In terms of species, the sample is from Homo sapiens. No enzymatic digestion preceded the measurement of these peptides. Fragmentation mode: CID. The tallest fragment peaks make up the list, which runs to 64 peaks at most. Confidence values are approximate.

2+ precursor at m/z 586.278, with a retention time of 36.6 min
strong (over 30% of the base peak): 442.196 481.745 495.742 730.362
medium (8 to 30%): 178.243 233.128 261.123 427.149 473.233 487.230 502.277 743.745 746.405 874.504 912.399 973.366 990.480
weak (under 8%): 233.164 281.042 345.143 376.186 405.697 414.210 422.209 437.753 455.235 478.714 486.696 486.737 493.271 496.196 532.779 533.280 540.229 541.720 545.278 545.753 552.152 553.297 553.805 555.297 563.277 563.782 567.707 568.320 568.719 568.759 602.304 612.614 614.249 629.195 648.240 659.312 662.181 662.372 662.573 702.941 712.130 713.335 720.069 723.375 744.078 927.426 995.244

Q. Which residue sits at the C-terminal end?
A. Y (tyrosine).

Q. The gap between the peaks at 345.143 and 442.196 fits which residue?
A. The gap amounts to 97.053; the matching residue is proline (P) at residue mass 97.053.

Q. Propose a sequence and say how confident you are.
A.
- FPRSNQPYY: secure, 99%

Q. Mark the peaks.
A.
233.128,internal PY-CO
261.123,internal PY
345.143,y2+
405.697,b7-NH3++
414.210,b7++
442.196,y3+
455.235,internal PRSN
486.737,b8-H2O++
487.230,b8-NH3++
495.742,b8++
602.304,b5+
713.335,b6-NH3+
730.362,b6+
927.426,y7+
990.480,b8+

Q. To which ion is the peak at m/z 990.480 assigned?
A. m/z 990.480 is due to b8+, that is, the first 8 residues (FPRSNQPY), charge 1+.

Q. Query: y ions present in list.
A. y2, y3 and y7.

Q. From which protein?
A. Caprin-1 (CAPRIN1, Q14444), residues 597 to 605.